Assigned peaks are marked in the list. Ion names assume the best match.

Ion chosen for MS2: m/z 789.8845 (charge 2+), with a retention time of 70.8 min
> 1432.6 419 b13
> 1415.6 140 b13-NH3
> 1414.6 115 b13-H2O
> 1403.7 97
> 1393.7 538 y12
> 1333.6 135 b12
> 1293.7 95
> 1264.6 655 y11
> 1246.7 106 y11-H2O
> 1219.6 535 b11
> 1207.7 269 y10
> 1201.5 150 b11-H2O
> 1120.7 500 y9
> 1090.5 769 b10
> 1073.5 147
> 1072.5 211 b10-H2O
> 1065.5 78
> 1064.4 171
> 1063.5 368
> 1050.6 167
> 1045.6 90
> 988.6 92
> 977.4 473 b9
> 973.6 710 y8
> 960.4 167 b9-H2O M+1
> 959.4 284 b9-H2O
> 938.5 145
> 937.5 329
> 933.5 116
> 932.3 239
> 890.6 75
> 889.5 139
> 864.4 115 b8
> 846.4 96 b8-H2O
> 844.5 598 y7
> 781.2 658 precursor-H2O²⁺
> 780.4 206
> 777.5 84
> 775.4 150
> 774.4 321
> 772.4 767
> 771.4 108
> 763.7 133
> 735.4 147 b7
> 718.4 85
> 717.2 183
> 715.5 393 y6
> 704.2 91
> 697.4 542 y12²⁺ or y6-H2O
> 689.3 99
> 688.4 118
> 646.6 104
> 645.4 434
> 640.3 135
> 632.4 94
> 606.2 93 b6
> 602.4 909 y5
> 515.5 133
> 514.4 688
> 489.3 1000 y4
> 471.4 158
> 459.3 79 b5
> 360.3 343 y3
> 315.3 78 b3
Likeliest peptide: GQEGSFEEILENVK
Confidence: 0.99
Formula: C68H107N17O26
Mass error: -1.8 ppm
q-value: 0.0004
Observed mass: 1577.754 Da
Order not shown by the fragments: G1-Q2

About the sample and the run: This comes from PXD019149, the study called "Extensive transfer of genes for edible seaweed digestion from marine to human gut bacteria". The sample is from Bacteroides thetaiotaomicron. Cells harvested in mid-exponential phase; soluble proteome by sonication, then SDS-PAGE with 10 gel slices and trypsin digestion; nano-UPLC C18 reversed-phase on LTQ-Orbitrap. Sample conditions: strain: 3731. Digestion protease: trypsin. The instrument was LTQ Orbitrap Classic, and the fragmentation method was CID. Low-resolution MS/MS; allow 0.5 m/z on fragment masses.